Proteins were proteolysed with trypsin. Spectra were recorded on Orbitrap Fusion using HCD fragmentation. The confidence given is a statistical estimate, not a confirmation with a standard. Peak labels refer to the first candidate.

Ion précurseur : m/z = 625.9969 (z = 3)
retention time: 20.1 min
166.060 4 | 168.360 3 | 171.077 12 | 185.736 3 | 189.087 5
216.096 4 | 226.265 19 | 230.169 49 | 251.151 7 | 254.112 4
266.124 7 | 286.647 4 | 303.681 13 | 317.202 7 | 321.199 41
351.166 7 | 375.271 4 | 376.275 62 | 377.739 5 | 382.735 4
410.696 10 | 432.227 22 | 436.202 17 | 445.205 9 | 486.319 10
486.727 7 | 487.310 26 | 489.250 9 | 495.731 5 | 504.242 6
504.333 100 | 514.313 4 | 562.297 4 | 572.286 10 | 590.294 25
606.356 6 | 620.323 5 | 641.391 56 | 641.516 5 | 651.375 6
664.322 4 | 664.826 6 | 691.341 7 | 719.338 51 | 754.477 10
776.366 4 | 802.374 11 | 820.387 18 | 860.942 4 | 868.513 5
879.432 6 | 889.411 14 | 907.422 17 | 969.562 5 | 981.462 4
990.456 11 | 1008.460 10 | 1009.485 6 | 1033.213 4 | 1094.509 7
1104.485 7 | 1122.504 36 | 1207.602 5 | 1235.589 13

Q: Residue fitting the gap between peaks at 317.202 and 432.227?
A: A residue mass of 115.027, that of aspartate (D), matches the observed gap of 115.025.

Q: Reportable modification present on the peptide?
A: Yes, this peptide has a TMT 6/10/11-plex tag on the N-terminus and a TMT 6/10/11-plex tag on K13.

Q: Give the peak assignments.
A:
376.275,y1
504.333,y2
641.391,y3
321.199,y3^2
754.477,y4
377.739,y4^2
868.513,y5
969.562,y6
317.202,b1
432.227,b2
489.250,b3
590.294,b4
719.338,b5
820.387,b6
907.422,b7
1008.460,b8
1122.504,b9
1235.589,b10
486.319,y2-H2O
487.310,y2-NH3
572.286,b4-H2O
802.374,b6-H2O
889.411,b7-H2O
990.456,b8-H2O
1104.485,b9-H2O
562.297,a4
691.341,a5
1094.509,a9
1207.602,a10
620.323,precursor-NH3^3
171.077,int. TS-H2O
189.087,int. TS
216.096,int. TN
251.151,int. LH
266.124,int. HQ
230.169,tag ion

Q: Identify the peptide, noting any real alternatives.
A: [TMT6plex]-SDGTETSTNLHQK[TMT6plex] - near certain

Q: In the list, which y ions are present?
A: y1, y2, y3, y4, y5 and y6.

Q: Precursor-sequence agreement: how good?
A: Calculated m/z: 625.9986; error: -2.7 ppm.

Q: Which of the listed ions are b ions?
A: b1, b2, b3, b4, b5, b6, b7, b8, b9 and b10.